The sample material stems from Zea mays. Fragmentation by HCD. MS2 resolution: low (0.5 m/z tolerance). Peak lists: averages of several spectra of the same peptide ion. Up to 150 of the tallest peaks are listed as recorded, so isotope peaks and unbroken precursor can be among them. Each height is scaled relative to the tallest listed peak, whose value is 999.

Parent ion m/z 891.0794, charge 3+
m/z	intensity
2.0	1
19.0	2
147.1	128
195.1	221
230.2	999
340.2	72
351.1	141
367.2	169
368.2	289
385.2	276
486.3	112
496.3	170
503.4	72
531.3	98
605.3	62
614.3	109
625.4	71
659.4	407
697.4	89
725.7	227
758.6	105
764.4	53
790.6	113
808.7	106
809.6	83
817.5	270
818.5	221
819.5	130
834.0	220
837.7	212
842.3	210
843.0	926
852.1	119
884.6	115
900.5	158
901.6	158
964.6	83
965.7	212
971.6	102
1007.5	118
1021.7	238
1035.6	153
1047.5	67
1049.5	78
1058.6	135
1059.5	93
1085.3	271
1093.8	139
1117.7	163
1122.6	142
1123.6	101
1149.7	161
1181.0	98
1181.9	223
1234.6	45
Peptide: TQQQQQQQASHQQSAM(+15.99)SAAGGNNVK (99%)
Modified residues: oxidation on M16 | Explained intensity: 38%
Peak labels:
m/z 147.1: y1+
m/z 230.2: b2+
m/z 340.2: b3-H2O+
m/z 486.3: b4+
m/z 531.3: y5+
m/z 614.3: b5+
m/z 659.4: y7+
m/z 758.6: y15++
m/z 817.5: y9+
m/z 837.7: y17++
m/z 901.6: y18++
m/z 964.6: y10+
m/z 965.7: y19++
m/z 971.6: b17++
m/z 1035.6: y11+
m/z 1093.8: y21++
m/z 1122.6: y12+
m/z 1123.6: y12+ iso1